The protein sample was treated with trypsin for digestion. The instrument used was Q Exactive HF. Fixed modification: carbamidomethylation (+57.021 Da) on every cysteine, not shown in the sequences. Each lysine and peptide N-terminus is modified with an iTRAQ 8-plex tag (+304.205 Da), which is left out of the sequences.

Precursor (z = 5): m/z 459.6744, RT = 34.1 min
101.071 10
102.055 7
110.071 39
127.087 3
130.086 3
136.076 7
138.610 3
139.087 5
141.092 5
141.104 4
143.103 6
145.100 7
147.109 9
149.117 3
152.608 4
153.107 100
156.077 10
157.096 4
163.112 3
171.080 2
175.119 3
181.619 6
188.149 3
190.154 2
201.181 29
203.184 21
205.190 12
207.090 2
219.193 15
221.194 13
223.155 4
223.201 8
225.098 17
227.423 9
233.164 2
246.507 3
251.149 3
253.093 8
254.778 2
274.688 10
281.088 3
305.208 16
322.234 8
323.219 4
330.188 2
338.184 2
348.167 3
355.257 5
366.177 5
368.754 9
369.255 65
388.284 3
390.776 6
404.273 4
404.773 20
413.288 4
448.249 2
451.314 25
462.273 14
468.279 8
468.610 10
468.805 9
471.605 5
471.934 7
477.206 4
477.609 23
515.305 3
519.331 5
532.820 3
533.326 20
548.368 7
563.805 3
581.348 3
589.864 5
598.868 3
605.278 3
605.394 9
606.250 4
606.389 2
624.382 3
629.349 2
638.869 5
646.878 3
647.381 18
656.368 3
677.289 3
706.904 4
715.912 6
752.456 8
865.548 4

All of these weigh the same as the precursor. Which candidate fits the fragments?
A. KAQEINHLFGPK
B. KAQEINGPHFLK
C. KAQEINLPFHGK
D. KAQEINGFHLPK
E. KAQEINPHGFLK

Result: A, KAQEINHLFGPK.

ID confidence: 90%
Assignments: 369.26 [b1++]; 110.07 [imm H]; 451.31 [y1]; 533.33 [b4++]; 404.77 [b2++]; 101.07 [imm Q]; 274.69 [y2++]; 605.39 [y3]; 468.81 [b3++]; 752.46 [y4]; 102.06 [imm E]; 548.37 [y2]; 589.86 [b5++]; 865.55 [y5]; 706.90 [b7-NH3++]; 646.88 [b6++]; 581.35 [b5-NH3++]